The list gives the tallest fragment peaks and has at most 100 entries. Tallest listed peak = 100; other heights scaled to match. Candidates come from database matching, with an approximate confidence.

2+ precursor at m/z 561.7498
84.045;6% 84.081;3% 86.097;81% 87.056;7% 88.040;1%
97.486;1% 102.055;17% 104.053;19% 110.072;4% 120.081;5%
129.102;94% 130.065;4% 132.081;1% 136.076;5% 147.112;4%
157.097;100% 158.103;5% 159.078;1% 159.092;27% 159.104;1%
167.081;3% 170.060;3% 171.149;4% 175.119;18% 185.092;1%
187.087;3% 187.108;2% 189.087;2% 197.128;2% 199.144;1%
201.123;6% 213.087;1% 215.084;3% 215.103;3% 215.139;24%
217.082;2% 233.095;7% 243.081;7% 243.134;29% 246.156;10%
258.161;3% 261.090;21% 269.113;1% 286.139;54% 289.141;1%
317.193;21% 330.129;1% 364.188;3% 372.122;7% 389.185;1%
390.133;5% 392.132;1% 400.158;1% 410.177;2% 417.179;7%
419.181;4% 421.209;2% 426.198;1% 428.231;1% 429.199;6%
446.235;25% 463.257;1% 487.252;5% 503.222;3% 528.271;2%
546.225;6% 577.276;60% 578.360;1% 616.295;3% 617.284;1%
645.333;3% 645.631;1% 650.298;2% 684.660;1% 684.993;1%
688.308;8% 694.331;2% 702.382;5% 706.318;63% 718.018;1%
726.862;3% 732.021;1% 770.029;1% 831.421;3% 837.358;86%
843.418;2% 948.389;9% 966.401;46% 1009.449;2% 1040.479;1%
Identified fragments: 175.119 -> y1+, 246.156 -> y2+, 317.193 -> y3+, 446.235 -> y4+, 577.276 -> y5+, 289.141 -> y5++, 706.318 -> y6+, 837.358 -> y7+, 419.181 -> y7++, 966.401 -> y8+, 157.097 -> b1+, 286.139 -> b2+, 417.179 -> b3+, 546.225 -> b4+, 688.308 -> y6-H2O+, 410.177 -> y7-H2O++, 129.102 -> a1+, 389.185 -> a3+, 233.095 -> EM-CO internal, 243.081 -> EM-H2O internal, 261.090 -> EM internal, 372.122 -> EME-H2O internal, 390.133 -> EME internal, 392.132 -> MEM internal, 84.045 -> E-H2O immonium, 86.097 -> L/I immonium, 102.055 -> E immonium, 104.053 -> M immonium, 158.103 -> b1+ isotope, 159.104 -> b1+ 2nd isotope
Putative IDs:
1. [Carbamyl]-LEMEMEAAR (99%)
Formula: C44H75N13O17S2; Theoretical neutral mass: 1121.4845 Da; Precursor mass error: +0.5 ppm; Explained intensity: 78%; From protein: Non-POU domain-containing octamer-binding protein (NONO, Q15233); Species: Homo sapiens; Precursor neutral mass: 1121.485 Da

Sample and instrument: The material is from Homo sapiens. The sample: strain: U2OS; treatment: hydroxyurea; time: 24 h; extract: His10-SUMO-2 conjugate purification (denaturing). Protease for the digest: trypsin. Fragmentation: HCD.